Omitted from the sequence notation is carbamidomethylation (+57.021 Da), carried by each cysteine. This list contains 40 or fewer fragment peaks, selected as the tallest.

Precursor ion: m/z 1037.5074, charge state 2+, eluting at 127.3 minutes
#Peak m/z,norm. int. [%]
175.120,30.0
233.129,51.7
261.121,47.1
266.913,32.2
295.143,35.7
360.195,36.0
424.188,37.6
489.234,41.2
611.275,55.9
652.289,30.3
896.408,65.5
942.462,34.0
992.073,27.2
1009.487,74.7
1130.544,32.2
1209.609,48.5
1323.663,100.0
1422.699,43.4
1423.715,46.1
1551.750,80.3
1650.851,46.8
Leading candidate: YPYVEVNSILGIDSAYDR - very strong
Modified residues: none
Chemical formula: C94H140N22O31
Theoretical neutral mass: 2073.0055 Da
Share of listed intensity explained: 76%
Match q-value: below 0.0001
Source protein: UDP-glucose:glycoprotein glucosyltransferase 1 (UGGT1, Q9NYU2)
Protein positions: 597-614
Organism: Homo sapiens
Residues whose order the peaks leave open: Y1-P2, S8-I9, G11-D13, S14-D17
Marked peaks: 175.12 (y1), 233.13 (a2), 261.12 (b2), 424.19 (b3), 489.23 (int(PYVE)), 611.28 (y5), 652.29 (b5), 896.41 (y8), 1009.49 (y9), 1209.61 (y11), 1323.66 (y12), 1422.70 (y13), 1551.75 (y14), 1650.85 (y15)

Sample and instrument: The sample under study is from Homo sapiens. The sample: material: retinal pigment epithelium, organelle-enriched fraction; clinical group: early AMD (Minnesota Grading System stage 2). Protease: trypsin. Acquisition was done on Orbitrap Fusion Lumos.